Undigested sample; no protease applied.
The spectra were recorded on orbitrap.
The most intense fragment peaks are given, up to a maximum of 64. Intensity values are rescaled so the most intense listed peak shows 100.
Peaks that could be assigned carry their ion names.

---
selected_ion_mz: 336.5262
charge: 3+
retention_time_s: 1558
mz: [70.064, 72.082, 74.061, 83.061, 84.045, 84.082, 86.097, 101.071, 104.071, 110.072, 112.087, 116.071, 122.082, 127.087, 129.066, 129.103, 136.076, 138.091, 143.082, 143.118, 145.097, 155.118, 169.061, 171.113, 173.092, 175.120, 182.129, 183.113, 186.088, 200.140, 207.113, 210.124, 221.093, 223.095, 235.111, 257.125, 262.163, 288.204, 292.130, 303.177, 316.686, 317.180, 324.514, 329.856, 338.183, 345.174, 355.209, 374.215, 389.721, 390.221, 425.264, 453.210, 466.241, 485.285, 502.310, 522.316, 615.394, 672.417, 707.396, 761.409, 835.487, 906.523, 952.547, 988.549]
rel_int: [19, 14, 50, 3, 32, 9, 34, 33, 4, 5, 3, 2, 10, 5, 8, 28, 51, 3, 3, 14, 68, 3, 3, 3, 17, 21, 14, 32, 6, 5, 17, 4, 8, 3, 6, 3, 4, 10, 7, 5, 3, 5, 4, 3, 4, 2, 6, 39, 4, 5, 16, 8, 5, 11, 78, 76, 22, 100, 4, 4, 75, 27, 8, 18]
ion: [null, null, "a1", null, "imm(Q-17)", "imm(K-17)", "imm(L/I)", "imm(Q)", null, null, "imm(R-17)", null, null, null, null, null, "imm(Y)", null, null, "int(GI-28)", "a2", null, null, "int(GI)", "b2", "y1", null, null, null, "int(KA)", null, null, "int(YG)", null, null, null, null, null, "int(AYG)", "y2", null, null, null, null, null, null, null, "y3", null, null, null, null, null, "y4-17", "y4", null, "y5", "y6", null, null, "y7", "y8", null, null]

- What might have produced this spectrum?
    TAYGIKAQR (0.99)

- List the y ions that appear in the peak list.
  y1, y2, y3, y4, y5, y6, y7 and y8.

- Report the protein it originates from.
  DNA repair protein RAD51 homolog 2 (RAD51B, O15315), residues 66 to 74.